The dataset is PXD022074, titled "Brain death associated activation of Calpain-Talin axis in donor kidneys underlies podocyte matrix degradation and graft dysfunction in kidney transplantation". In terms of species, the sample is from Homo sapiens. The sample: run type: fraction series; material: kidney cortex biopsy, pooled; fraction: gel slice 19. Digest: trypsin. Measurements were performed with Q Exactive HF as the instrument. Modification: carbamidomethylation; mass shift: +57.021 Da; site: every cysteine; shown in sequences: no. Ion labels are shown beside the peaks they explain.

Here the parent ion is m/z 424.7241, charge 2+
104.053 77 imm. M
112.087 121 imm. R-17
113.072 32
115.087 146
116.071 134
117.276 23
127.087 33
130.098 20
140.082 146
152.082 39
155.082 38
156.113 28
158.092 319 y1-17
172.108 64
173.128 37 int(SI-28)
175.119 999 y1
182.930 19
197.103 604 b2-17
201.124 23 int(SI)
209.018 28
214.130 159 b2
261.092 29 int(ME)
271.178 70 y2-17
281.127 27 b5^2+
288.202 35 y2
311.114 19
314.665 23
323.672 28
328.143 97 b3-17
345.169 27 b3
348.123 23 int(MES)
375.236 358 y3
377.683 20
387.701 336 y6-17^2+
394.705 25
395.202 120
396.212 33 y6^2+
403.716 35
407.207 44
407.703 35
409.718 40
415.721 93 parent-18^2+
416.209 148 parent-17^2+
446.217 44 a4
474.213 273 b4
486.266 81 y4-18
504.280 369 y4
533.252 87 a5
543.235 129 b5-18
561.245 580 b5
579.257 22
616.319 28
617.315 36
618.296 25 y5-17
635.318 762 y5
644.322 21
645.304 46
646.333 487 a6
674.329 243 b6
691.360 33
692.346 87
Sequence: GRMESIR
Probability: 99%
Not ruled out: none
Molecular formula: C33H61N13O11S
Calculated mass: 847.4334 Da
Backbone bonds with an ion: 6 of 6
Protein match: Glutathione S-transferase A2 (GSTA2, P09210)
Location: 14-20
Protein's organism: Homo sapiens
Residues the ladder does not order: none